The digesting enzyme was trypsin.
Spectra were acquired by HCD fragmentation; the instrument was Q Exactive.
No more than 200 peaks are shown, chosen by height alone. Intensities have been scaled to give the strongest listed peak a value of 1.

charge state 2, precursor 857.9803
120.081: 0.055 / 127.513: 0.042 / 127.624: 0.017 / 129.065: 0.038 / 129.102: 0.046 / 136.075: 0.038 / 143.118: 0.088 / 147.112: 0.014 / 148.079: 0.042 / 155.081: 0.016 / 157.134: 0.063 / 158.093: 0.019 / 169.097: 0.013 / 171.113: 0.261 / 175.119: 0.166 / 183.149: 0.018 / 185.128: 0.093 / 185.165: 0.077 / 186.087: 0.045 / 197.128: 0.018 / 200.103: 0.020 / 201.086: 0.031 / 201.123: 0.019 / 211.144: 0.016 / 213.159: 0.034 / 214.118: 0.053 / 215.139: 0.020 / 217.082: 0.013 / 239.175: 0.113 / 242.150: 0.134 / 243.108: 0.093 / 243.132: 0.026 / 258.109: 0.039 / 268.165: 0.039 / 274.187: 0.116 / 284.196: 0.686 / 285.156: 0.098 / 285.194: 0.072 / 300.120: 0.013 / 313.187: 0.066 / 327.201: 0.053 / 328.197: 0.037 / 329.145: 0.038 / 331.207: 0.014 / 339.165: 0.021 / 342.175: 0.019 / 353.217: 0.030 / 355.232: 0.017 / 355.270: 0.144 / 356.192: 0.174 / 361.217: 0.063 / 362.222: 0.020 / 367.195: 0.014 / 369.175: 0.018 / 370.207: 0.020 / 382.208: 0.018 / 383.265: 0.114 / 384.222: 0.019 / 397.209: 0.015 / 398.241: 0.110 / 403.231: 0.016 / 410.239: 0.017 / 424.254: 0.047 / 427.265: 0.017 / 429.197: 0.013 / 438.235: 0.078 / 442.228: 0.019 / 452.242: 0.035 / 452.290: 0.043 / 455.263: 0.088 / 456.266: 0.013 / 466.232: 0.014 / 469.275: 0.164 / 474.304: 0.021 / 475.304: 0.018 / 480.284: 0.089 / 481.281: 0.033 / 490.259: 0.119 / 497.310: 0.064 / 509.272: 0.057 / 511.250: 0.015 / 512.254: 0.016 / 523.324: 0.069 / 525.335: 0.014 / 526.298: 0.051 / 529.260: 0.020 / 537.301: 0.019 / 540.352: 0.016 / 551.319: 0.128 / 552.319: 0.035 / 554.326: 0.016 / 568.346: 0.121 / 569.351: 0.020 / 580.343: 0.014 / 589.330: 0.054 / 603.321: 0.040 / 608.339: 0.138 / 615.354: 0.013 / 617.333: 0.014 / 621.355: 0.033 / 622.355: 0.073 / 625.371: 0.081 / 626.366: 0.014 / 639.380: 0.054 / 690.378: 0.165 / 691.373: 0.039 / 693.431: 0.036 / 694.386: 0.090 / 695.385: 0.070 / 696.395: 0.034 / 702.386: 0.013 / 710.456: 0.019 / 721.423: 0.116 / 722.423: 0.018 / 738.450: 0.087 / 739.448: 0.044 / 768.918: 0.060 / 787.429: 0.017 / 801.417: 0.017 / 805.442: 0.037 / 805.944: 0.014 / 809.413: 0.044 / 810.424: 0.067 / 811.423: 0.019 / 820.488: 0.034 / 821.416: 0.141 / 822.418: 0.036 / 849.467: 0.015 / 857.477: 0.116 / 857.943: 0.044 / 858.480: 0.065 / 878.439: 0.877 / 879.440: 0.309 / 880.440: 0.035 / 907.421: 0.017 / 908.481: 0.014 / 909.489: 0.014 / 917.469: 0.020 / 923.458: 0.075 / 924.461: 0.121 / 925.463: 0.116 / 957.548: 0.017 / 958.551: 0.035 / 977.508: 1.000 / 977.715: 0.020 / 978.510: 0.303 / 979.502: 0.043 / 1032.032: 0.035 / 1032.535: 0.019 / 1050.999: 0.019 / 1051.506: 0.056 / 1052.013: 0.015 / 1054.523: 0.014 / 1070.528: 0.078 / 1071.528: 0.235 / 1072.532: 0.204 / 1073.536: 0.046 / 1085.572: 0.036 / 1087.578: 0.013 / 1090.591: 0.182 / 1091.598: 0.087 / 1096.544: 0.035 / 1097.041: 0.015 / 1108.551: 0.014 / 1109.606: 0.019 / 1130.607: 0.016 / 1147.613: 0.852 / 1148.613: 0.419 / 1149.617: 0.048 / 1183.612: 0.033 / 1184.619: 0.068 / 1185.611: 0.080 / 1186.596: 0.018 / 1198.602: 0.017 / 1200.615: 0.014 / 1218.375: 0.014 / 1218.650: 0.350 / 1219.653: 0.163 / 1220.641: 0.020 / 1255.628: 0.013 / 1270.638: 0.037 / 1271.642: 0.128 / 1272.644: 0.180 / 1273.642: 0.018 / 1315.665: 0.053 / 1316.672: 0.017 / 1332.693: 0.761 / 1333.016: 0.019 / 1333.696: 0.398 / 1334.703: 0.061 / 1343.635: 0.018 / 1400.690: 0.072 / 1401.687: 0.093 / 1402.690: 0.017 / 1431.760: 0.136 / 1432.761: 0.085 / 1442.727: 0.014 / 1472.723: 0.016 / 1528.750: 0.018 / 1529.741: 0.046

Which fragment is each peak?
y1 +R at 175.119, y2 +V at 274.187, y3 +E at 403.231, y4 +S at 490.259, y5 +V at 589.330, y6 +T at 690.378, y7 +M at 821.416, y8 +G at 878.439, y9 +V at 977.508, y10 +I at 1090.591, y11 +G at 1147.613, y12 +A at 1218.650, y13 +N at 1332.693, y14 +V at 1431.760, b2 +VA at 171.113, b3 +L at 284.196, b4 +V at 383.265, b5 +N at 497.310, b6 +A at 568.346, b7 +G at 625.371, b8 +I at 738.450, y1-NH3 at 158.093, y13-NH3 at 1315.665, b5-NH3 at 480.284, b6-NH3 at 551.319, b7-NH3 at 608.339, b8-NH3 at 721.423, b9-NH3 at 820.488, b12-NH3 at 1109.606, a2 at 143.118, a4 at 355.270, a6 at 540.352, a8 at 710.456, prec-NH3++ at 849.467, internal AG at 129.065, internal AL-CO at 157.134, internal AL at 185.128, internal LV-CO at 185.165, internal NA at 186.087, internal TV at 201.123, internal LV at 213.159, internal VN at 214.118, internal SE at 217.082, internal AGI at 242.150, internal NAG at 243.108, internal VNA at 285.156, internal LVN at 327.201, internal VNAG at 342.175, internal NAGI at 356.192, internal ALVN at 398.241, b5-NH3 isotope at 481.281, b6-NH3 isotope at 552.319, b6 isotope at 569.351, b7 isotope at 626.366, y6 isotope at 691.373, b8-NH3 isotope at 722.423, b8 isotope at 739.448, y7 isotope at 822.418, y8 isotope at 879.440, y8 2nd isotope at 880.440, y9 isotope at 978.510, y9 2nd isotope at 979.502, y10 isotope at 1091.598, y11 isotope at 1148.613, y11 2nd isotope at 1149.617, y12 isotope at 1219.653, y12 2nd isotope at 1220.641, y13-NH3 isotope at 1316.672, y13 isotope at 1333.696, y13 2nd isotope at 1334.703, y14 isotope at 1432.761

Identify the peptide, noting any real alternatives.
VALVNAGIVGMTVSEVR [confident, 99%]